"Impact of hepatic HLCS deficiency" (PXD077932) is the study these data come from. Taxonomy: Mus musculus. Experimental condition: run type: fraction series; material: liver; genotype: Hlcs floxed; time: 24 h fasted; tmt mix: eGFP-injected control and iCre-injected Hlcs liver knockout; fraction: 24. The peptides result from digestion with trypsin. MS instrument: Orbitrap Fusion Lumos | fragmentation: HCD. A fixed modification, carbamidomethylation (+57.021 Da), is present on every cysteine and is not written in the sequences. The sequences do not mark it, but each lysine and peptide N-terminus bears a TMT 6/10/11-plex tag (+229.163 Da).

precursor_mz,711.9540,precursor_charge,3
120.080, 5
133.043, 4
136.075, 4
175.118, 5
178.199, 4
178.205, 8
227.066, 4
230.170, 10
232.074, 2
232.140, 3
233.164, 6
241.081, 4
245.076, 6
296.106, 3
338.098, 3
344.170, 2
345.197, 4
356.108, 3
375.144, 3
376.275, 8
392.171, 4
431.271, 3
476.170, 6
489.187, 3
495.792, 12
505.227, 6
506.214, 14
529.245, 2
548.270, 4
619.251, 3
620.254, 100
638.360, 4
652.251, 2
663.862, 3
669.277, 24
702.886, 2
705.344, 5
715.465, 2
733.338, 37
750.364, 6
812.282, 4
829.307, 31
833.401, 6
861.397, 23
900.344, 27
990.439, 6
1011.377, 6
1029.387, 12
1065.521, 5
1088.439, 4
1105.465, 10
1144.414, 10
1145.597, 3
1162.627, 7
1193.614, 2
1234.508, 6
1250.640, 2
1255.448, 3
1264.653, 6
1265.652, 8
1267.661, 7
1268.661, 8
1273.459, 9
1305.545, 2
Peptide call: DCDLQEDEACYNCGR
Reliability: very strong, 99%
Calculated mass: 2132.8400 Da
Error: +0.1 ppm
Matched intensity: 74%
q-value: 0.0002
From protein: CCHC-type zinc finger nucleic acid binding protein (Cnbp, P53996)
Position in protein: 66-80
Observed mass: 2132.840 Da
Order not fixed by the main ion series: none
Peak labels:
immonium C(cam) 133.04
immonium Y 136.08
y1 175.12
internal-ED-H2O 227.07
cleaved tag 230.17
internal-AC 232.07
y2 232.14
internal-ED 245.08
b1 345.20
y3-NH3 375.14
y3 392.17
y4-NH3 489.19
b2 505.23
y4 506.21
b3 620.25
y5-NH3 652.25
y5 669.28
a4 705.34
b4 733.34
y6-NH3 812.28
y6 829.31
a5 833.40
b5 861.40
y7 900.34
b6 990.44
y8-H2O 1011.38
y8 1029.39
b7-NH3 1088.44
b7 1105.47
y9 1144.41
b8 1234.51
y10-H2O 1255.45
y10 1273.46
b9 1305.55